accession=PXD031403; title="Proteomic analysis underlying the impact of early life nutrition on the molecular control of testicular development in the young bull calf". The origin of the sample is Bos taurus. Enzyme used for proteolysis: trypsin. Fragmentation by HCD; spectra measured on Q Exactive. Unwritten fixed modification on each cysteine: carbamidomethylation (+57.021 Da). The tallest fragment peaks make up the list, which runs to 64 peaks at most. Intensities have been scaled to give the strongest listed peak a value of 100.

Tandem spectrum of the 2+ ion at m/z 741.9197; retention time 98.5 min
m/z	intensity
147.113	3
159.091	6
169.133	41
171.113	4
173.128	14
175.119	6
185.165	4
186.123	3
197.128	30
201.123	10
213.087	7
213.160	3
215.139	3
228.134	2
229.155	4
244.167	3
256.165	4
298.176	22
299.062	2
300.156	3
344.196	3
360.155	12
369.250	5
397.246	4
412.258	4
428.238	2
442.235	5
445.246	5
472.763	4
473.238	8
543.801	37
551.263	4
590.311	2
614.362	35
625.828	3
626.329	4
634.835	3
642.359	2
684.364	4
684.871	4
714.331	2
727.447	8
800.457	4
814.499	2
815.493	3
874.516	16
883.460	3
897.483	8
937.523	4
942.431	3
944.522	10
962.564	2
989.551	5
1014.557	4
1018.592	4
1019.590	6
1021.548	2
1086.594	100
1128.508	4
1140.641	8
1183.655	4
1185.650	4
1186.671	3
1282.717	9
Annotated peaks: y1 +R (175.119), y5 (614.362), y6 +L (727.447), y7 +F (874.516), y8 +D (989.551), y9 +P (1086.594), y9²⁺ (543.801), y11 +PV (1282.717), b2 +SL (201.123), b3 +P (298.176), b4 +V (397.246), a2 (173.128), a4 (369.250), internal PV-CO (169.133), internal PV (197.128), internal PD (213.087), internal PDF (360.155), internal PDFL (473.238)
Proposed peptide: SLPVPDFLPTQLR [very high, 99%]
Bonds covered: 8 of 12 | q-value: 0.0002 | Source protein: procollagen-proline 3-dioxygenase (P3H3, A0AAA9T1J2) | Position in protein: 300-312 | Species: Bos taurus